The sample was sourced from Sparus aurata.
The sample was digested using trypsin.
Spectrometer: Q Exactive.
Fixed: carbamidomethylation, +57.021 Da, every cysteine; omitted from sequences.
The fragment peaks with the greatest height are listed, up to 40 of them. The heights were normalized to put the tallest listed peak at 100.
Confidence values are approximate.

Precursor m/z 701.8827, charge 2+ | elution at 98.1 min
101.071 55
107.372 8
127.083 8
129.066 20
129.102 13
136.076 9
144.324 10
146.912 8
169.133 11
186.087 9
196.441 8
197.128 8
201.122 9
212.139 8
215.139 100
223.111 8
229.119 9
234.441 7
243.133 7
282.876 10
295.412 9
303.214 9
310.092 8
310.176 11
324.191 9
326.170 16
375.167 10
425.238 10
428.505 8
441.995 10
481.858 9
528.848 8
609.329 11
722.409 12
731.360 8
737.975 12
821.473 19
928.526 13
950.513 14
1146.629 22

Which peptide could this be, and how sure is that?
GAQPVEVLEAVYK
Estimated confidence: 99%
Other contenders: none in contention

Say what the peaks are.
101.071	a2
129.066	b2
129.102	y1-H2O
136.076	imm. Y
310.176	y2
326.170	internal PVE
425.238	internal PVEV
609.329	y5
722.409	y6
821.473	y7
950.513	y8
1146.629	y10